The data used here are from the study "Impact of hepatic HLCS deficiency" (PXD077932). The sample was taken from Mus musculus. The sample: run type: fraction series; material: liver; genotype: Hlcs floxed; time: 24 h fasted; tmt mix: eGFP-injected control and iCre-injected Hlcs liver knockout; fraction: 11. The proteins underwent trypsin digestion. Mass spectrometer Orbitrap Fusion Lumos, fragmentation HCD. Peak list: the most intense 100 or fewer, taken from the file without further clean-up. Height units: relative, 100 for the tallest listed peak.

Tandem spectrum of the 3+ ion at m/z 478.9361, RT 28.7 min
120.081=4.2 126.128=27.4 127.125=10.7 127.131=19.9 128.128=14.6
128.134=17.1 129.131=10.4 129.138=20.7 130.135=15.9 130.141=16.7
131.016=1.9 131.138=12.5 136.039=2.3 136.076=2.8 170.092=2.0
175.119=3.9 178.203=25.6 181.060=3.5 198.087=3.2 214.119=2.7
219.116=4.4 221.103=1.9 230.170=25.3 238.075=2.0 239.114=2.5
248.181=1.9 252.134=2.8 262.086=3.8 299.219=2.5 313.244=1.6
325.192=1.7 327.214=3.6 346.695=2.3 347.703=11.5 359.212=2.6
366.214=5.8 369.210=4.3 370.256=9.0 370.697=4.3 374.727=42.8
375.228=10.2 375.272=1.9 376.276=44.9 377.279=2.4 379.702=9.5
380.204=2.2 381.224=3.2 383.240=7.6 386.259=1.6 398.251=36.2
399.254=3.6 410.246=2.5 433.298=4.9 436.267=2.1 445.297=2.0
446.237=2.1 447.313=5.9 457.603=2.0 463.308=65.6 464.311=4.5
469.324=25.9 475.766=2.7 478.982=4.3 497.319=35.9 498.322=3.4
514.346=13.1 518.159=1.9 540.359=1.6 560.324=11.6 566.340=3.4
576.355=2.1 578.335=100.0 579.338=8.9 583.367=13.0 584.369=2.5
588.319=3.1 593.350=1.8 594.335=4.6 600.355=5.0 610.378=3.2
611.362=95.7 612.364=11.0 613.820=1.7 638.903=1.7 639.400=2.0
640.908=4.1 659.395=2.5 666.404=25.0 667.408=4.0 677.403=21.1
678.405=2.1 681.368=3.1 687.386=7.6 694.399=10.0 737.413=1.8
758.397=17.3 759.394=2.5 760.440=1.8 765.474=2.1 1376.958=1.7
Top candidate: RGLAVNM[+15.9949]VDSK[+229.1629]
Conf.: firm, 99%
Modified residues: oxidation on M7 and a TMT 6/10/11-plex tag on K11; Molecular formula: C57[13C]4H108N17[15N]O19S; Share of listed intensity explained: 74%; Backbone bonds with an ion: 8 of 10; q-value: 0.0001; Observed mass: 1433.786 Da; Stretches of unproven order: R1-L3
Assignments: 376.276: y1 | 463.308: y2 | 578.335: y3 | 677.403: y4 | 327.214: b3 | 398.251: b4 | 497.319: b5 | 611.362: b6 | 758.397: b7 | 379.702: b7(2+) | 445.297: y2-18 | 560.324: y3-18 | 659.395: y4-18 | 760.440: y5-64 | 381.224: b4-17 | 593.350: b6-18 | 594.335: b6-17 | 694.399: b7-64 | 370.697: b7-18(2+) | 299.219: a3 | 370.256: a4 | 469.324: a5 | 583.367: a6 | 457.603: parent-64(3+) | 214.119: internal-VN | 262.086: internal-NM[+15.9949] | 230.170: intact tag | 126.128: tag reporter | 127.125: tag reporter | 127.131: tag reporter | 128.128: tag reporter | 128.134: tag reporter | 129.131: tag reporter | 129.138: tag reporter | 130.135: tag reporter | 130.141: tag reporter | 131.138: tag reporter | 377.279: y1 isotope | 380.204: b7(2+) isotope | 399.254: b4 isotope | 464.311: y2 isotope | 498.322: b5 isotope | 579.338: y3 isotope | 584.369: a6 isotope | 612.364: b6 isotope | 678.405: y4 isotope | 759.394: b7 isotope